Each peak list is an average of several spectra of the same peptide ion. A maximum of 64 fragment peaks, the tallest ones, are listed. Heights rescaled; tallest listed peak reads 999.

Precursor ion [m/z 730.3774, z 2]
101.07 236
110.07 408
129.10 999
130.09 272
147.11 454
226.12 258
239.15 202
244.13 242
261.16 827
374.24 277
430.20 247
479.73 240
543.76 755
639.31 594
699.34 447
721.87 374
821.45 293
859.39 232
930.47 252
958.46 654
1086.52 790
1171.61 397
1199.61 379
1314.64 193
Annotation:
101.07	immonium Q
110.07	immonium H
129.10	y1-H2O
130.09	y1-NH3
147.11	y1
239.15	b2-NH3
244.13	y2-NH3
261.16	y2
374.24	y3
430.20	b7^2
479.73	b8^2
543.76	b9^2
639.31	b5
721.87	prec-NH3^2
821.45	y7
859.39	b7
930.47	a8
958.46	b8
1086.52	b9
1171.61	a10
1199.61	b10
Best candidate: VRHMDYGVQINK
Confidence: secure
Formula: C63H102N20O18S
Source protein: Ribonucleoside-diphosphate reductase 1 subunit alpha (nrdA, P00452)
Order not shown by the fragments: V1-D5, Y6-G7

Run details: Sampled organism(s): Escherichia coli. Ions fragmented via HCD.